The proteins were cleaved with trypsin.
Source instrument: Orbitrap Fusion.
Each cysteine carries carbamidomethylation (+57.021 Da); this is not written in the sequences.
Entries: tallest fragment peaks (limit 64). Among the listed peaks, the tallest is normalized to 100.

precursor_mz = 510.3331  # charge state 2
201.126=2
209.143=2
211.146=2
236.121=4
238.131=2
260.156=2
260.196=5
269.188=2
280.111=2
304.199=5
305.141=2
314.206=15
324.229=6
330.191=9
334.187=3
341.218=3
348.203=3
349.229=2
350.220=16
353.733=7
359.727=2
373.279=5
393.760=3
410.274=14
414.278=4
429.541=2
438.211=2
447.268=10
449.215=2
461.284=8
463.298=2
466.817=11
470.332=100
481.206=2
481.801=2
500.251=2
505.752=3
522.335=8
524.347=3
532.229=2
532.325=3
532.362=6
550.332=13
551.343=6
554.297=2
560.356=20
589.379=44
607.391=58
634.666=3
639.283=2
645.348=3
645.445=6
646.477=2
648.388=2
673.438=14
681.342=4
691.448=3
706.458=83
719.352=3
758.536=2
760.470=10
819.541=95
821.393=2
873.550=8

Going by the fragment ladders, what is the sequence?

The precursor ion (m/z 510.3331, charge 2+) has a neutral mass of 1018.652 Da.

Stepping through the y ions from the C-terminus, beginning from water plus a proton (19.018):
y2 260.196: +241.178 = a mass that would fit K + L/I
y3 373.279: +113.083 = L/I
y4 470.332: +97.053 = P
y5 607.391: +137.059 = H
y6 706.458: +99.067 = V
y7 819.541: +113.083 = L/I
Final y -> MH+: 200.12 = a mass that would fit L/I + S, or T + V

For the b series, read from the N-terminus and start from a proton (1.007):
b 314.206: +313.199 = residues not identified by this step
b 550.332: +236.126 = a mass that would fit H + V
b 760.470: +210.138 = a mass that would fit L/I + P
b 873.550: +113.080 = L/I
Gap from the last b ion to MH+ - H2O: 128.10 = K

Reading, N- to C-terminus: <200.12>LVHPLLK (unresolved stretches are given as masses). Any L could be I.

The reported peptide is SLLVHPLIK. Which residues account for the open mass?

SL weighs 200.116, for the gap of 200.12.
The peptide's calculated mass is 1018.654 Da.

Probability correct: 0.99
Ions assigned: 260.196 y2 | 304.199 y5++ | 314.206 b3 | 324.229 internal-PLI | 334.187 internal-VHP | 348.203 internal-HPL | 353.733 y6++ | 373.279 y3 | 410.274 y7++ | 447.268 internal-LVHP | 461.284 internal-HPLI | 463.298 internal-LLVH | 466.817 y8++ | 470.332 y4 | 522.335 a5 | 532.325 b5-H2O | 550.332 b5 | 607.391 y5 | 706.458 y6 | 760.470 b7 | 819.541 y7 | 873.550 b8